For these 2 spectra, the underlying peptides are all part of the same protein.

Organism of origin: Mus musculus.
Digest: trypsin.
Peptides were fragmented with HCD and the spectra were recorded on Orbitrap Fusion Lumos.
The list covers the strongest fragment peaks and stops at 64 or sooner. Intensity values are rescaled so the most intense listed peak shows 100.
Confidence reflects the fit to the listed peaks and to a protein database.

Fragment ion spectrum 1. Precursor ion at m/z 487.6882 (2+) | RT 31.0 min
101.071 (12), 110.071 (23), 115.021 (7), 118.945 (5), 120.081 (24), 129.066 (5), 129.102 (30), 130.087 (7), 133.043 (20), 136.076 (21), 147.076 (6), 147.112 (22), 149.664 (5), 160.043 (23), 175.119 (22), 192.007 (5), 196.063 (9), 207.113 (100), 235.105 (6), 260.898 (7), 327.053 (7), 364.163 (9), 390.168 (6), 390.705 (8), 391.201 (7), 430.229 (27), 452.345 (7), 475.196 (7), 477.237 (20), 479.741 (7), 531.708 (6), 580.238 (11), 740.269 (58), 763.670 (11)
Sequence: SFC[Carbamidomethyl]SEGC[Carbamidomethyl]K (prob. 99%)
Peak annotations:
- imm F, 120.081
- y1-H2O, 129.102
- y1-NH3, 130.087
- imm C(cam), 133.043
- y1, 147.112
- a2, 207.113
- b2, 235.105
- y3, 364.163
- y4-H2O, 475.196
- y5, 580.238
- y6, 740.269

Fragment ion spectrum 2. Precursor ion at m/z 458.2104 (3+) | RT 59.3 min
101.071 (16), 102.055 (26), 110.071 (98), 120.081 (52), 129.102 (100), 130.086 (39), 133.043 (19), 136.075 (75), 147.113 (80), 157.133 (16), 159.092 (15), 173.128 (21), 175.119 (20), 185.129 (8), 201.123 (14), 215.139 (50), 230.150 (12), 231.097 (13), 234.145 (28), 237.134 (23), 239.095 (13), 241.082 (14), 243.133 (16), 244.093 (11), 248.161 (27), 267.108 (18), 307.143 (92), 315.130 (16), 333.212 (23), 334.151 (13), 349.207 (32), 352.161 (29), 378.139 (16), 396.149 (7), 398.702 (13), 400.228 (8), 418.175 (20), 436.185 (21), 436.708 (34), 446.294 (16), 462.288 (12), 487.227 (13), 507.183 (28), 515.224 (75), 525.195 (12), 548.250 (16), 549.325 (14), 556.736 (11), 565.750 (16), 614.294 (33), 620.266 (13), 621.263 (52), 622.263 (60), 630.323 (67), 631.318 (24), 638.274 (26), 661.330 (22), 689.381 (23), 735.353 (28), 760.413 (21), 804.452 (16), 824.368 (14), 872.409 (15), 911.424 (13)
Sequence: IEEEHLWEC[Carbamidomethyl]K (prob. 99%)
Peak annotations:
- imm E, 102.055
- imm H, 110.071
- y1-H2O, 129.102
- y1-NH3, 130.086
- imm C(cam), 133.043
- y1, 147.113
- imm W, 159.092
- a2, 215.139
- b2, 243.133
- y2, 307.143
- internal EEH-H2O, 378.139
- internal EEH, 396.149
- y3-H2O, 418.175
- y3, 436.185
- y6(2+), 436.708
- internal EEEH, 525.195
- y8-H2O(2+), 556.736
- y8(2+), 565.750
- b5-H2O, 620.266
- y9-H2O(2+), 621.263
- y4, 622.263
- b5, 638.274
- y5, 735.353
- y6, 872.409
Likely interfering peptide: HVDYVADQIVSK [z=3] - y2 234.145, b2 237.134, y3 333.212, b3 352.161, y4 446.294, b4 515.224, b5 614.294, y6 689.381, y7 760.413

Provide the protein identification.
Zinc finger MYM-type protein 4 (Zmym4, A2A791).